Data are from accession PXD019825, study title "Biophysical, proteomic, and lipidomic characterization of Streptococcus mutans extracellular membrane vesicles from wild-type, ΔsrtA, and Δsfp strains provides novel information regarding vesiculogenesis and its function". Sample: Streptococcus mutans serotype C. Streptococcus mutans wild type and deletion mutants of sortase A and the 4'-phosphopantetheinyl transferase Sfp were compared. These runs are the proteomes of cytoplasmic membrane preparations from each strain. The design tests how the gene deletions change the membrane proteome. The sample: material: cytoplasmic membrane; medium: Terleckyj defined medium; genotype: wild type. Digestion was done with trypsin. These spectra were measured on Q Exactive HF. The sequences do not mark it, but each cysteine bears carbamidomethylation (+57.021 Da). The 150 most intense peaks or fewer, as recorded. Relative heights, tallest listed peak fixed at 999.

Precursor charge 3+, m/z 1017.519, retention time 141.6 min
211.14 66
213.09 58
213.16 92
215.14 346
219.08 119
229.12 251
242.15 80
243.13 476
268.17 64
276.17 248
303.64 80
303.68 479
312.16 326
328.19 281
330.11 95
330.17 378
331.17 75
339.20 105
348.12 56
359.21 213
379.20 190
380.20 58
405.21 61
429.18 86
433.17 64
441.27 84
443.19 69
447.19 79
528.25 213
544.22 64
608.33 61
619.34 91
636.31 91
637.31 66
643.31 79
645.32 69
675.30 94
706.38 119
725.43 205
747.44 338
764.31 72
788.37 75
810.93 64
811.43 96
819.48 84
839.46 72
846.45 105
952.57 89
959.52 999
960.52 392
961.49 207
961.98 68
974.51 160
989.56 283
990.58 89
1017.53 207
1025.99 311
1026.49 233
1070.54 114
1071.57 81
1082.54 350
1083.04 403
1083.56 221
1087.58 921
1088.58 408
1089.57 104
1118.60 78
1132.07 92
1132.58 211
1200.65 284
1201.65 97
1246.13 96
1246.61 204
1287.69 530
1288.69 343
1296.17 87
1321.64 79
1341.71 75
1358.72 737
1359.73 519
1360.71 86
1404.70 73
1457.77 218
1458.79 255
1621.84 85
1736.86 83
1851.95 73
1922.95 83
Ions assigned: 276.17 [y2]; 405.21 [y3]; 619.34 [y5]; 747.44 [y6]; 959.52 [y8]; 1087.58 [y9]; 1200.65 [y10]; 1287.69 [y11]; 1358.72 [y12]; 1457.77 [y13]; 810.93 [y14++]; 961.49 [y17++]; 1025.99 [y18++]; 1082.54 [y19++]; 1132.07 [y20++]; 1246.13 [y22++]; 1404.70 [y25++]; 243.13 [b2]; 330.17 [b3]; 675.30 [b6]; 788.37 [b7]; 1070.54 [y9-NH3]; 1341.71 [y12-NH3]; 312.16 [b3-H2O]; 443.19 [b4-H2O]; 215.14 [a2]; 213.09 [int. PD]; 213.16 [int. LV]; 219.08 [int. SM]; 229.12 [int. DL]; 242.15 [int. IQ]; 328.19 [int. VDL]; 330.11 [int. ESM-H2O]; 339.20 [int. IQP]; 348.12 [int. ESM]; 433.17 [int. SMVD]; 441.27 [int. DLVI]; 447.19 [int. ESMV]; 331.17 [b3 13C]; 811.43 [y14++ 13C]; 960.52 [y8 13C]; 961.98 [y17++ 13C]; 1026.49 [y18++ 13C]; 1083.04 [y19++ 13C]; 1088.58 [y9 13C]; 1132.58 [y20++ 13C]; 1201.65 [y10 13C]; 1288.69 [y11 13C]; 1359.73 [y12 13C]
Interpretation: IESMVDLVIEADDYVASIQPDKTIETR (fairly high)
Modified residues: none | Elemental formula: C132H216N32O48S | Monoisotopic mass: 3049.5165 Da | Backbone bonds with an ion: 19 of 26 | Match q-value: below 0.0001 | Protein's organism: Streptococcus mutans | Precursor neutral mass: 3049.535 Da